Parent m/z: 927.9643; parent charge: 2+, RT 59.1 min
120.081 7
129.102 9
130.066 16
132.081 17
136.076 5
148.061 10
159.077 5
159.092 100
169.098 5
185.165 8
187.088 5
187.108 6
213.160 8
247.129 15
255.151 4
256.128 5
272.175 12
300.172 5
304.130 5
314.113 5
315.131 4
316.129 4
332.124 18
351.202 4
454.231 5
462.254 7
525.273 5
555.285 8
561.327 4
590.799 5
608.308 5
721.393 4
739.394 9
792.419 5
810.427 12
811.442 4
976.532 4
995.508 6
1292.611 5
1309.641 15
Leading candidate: APSPTATLAGQNAEWIVE (confidence 99%)
Elemental formula: C82H127N21O28 | Error: -1.0 ppm | Protein match: Aspergillopepsin, putaitve (AFUA_7G01200, Q4WAG2) | Observed mass: 1853.914 Da | Termini: one end was not made by the enzyme
Assignments:
ion	m/z
y1	148.061
y2	247.129
b2	169.098
b3	256.128
b5	454.231
b6	525.273
b8	739.394
b9	810.427
b11	995.508
b14	1309.641
b7-H2O	608.308
b8-H2O	721.393
b9-H2O	792.419
b14-NH3	1292.611
int(IV-CO)	185.165
int(IV)	213.160
int(WI-CO)	272.175
int(WI)	300.172
int(NAE)	315.131
int(EW)	316.129
imm. W	159.092

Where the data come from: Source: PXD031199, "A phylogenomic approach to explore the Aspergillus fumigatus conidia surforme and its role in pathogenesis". Digestion enzyme: trypsin. Tandem mass spectra were obtained on Q Exactive HF.